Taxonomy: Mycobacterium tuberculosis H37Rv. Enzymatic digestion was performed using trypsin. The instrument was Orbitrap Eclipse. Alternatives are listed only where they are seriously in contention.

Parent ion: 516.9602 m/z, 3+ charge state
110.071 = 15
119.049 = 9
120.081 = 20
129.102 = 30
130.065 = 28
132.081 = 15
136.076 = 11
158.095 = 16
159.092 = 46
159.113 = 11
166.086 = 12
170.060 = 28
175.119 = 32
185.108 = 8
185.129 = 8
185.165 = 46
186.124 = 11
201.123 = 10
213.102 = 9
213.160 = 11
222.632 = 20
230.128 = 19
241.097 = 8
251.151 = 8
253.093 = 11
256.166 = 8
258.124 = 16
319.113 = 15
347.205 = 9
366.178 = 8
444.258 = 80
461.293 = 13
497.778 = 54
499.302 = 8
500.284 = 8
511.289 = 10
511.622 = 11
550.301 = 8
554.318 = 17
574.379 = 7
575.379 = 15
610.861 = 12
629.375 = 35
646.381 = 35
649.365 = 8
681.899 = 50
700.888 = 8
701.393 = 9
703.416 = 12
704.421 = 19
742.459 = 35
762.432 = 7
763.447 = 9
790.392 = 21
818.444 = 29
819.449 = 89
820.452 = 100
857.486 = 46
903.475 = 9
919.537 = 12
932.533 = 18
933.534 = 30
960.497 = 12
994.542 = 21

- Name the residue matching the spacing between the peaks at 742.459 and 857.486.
  The gap equals 115.027 and corresponds to aspartate (D), which has a residue mass of 115.027.

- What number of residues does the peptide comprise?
  Length: 14 residues.

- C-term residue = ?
  Arginine, written R.

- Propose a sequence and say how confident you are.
  WAALLHDIGKPATR 0.99

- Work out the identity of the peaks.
  imm(H): 110.07
y1-NH3: 158.10
imm(W): 159.09
y1: 175.12
internal AL: 185.13
internal GK: 186.12
y4^2: 222.63
a2: 230.13
internal LH: 251.15
internal HD: 253.09
internal AAL: 256.17
b2: 258.12
y3: 347.21
internal LHD: 366.18
y4: 444.26
y9^2: 497.78
prec-NH3^3: 511.29
prec-NH3^3 13C: 511.62
y10^2: 554.32
y11^2: 610.86
y6: 629.38
y12^2: 646.38
y13^2: 681.90
y7: 742.46
y8: 857.49
y9: 994.54

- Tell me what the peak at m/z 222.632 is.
  The ion y4^2 gives the peak at m/z 222.632; it corresponds to the last 4 residues (PATR), charge 2+.

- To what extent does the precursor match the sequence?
  Since the calculated m/z is 516.9597, the error works out to +1.0 ppm.